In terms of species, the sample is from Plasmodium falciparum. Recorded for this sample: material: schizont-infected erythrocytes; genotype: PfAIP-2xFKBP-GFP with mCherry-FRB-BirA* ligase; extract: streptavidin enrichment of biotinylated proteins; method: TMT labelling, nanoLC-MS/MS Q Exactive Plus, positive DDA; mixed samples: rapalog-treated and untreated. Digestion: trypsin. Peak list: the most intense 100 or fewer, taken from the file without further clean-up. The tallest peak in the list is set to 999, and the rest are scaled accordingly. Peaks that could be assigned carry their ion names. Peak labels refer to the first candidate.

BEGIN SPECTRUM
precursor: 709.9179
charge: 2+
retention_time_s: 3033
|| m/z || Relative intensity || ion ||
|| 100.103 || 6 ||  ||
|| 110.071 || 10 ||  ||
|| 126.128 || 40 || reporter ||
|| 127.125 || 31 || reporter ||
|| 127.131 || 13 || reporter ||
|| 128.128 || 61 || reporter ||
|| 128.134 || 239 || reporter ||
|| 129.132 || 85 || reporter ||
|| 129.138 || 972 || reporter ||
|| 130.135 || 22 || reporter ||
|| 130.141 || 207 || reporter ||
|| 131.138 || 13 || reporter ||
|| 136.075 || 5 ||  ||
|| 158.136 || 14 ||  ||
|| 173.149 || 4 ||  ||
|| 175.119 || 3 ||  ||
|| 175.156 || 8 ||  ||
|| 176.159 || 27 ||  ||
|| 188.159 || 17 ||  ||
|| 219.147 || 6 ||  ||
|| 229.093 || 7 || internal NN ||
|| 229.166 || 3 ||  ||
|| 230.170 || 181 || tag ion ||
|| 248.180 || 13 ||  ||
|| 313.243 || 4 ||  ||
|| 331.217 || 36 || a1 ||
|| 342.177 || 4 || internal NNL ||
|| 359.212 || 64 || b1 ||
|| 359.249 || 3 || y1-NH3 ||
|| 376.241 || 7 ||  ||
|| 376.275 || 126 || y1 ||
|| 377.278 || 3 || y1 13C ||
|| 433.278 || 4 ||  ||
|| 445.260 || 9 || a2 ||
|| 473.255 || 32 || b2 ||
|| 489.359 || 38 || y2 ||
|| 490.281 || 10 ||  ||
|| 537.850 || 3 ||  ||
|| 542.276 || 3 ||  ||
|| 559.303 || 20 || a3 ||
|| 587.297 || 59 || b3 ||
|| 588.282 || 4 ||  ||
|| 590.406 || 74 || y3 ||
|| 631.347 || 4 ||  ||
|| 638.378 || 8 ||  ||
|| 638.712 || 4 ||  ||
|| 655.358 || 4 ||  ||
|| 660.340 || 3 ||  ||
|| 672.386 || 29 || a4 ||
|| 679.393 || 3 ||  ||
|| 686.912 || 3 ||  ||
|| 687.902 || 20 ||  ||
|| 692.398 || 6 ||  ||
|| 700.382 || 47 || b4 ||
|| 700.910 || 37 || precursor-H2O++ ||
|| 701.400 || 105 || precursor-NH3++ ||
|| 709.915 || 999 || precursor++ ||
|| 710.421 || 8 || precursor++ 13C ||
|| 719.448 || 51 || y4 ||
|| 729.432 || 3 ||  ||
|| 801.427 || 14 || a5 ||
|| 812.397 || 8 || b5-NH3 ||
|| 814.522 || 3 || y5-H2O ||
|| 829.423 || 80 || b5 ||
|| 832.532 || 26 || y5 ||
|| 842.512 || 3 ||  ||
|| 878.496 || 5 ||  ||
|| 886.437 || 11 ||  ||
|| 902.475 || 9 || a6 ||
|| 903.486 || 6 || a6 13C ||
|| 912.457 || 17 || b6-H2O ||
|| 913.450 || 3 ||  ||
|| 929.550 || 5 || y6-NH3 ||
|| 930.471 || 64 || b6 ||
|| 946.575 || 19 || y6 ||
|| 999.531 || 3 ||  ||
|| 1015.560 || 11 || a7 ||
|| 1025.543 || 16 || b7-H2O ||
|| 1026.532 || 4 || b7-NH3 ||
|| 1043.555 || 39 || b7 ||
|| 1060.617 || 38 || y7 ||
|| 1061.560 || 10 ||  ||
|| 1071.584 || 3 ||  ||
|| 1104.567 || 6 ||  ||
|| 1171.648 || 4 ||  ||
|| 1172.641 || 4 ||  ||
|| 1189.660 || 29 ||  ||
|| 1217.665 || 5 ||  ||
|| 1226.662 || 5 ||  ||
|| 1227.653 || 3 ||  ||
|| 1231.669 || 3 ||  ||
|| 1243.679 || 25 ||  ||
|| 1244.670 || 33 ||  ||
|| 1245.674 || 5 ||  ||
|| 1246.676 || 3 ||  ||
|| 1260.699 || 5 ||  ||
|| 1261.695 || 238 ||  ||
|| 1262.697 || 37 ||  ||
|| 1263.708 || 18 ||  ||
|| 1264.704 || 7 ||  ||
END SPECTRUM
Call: (tmt)-ENNLETIK(tmt)
How sure: 0.99
Other candidates: nothing close
Modified residues: a TMT 6/10/11-plex tag on the N-terminus and a TMT 6/10/11-plex tag on K8 | Elemental formula: C56[13C]8H109N13[15N]2O20 | Monoisotopic mass: 1417.8182 Da | Intensity explained: 85% | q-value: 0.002 | Organism: Plasmodium falciparum | Measured neutral mass: 1417.821 Da